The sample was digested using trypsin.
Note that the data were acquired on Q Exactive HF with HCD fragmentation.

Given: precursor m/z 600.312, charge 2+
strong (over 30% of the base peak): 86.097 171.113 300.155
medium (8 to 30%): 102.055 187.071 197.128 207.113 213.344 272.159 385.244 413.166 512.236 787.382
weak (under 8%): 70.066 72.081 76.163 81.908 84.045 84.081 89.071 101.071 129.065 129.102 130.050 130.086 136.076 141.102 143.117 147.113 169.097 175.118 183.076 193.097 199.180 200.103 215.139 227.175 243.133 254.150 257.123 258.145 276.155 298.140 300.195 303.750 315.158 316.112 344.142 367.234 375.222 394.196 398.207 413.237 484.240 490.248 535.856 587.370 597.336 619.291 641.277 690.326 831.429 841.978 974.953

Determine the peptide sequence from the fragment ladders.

The 2+ precursor at m/z 600.312 corresponds to a neutral mass of 1198.609 Da.

y series, C-terminal end first, starting from the mass of water plus a proton (19.018):
y1 147.113: +128.095 = K
y2 276.155: +129.042 = E
y3 375.222: +99.067 = V
y4 490.248: +115.026 = D
y5 619.291: +129.043 = E
y6 690.326: +71.035 = A
y7 787.382: +97.056 = P
Going from the last y ion to the whole peptide (MH+): 412.23 = unidentified residues

b ladder as read from the N-terminus, with a proton (1.007) as the base:
b2 171.113: +170.106 = tentatively A + V, or G + L/I, order unknown
b3 300.155: +129.042 = E
b4 413.237: +113.082 = L/I

Sequence with mass gaps: <gap 170.106>ELPAEDVEK. Read L as L or I.

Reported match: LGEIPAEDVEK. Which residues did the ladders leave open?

170.106 Da is LG, whose residues add up to 170.106.
The peptide's calculated mass is 1198.608 Da.

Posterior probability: 99%
Peak labels: 70.066 [imm P], 72.081 [imm V], 84.045 [imm E-H2O], 84.081 [imm K-NH3], 86.097 [imm L/I], 102.055 [imm E], 129.102 [y1-H2O], 130.086 [y1-NH3], 141.102 [int PA-CO], 143.117 [a2], 147.113 [y1], 169.097 [int PA], 171.113 [b2], 187.071 [int GE], 215.139 [int EI-CO], 243.133 [int EI], 258.145 [y2-H2O], 272.159 [a3], 276.155 [y2], 298.140 [int PAE], 300.155 [b3], 316.112 [int AED], 344.142 [int EDV], 375.222 [y3], 385.244 [a4], 394.196 [y7 2+], 413.166 [int PAED], 413.237 [b4], 490.248 [y4], 512.236 [int PAEDV], 619.291 [y5], 641.277 [int PAEDVE], 690.326 [y6], 787.382 [y7]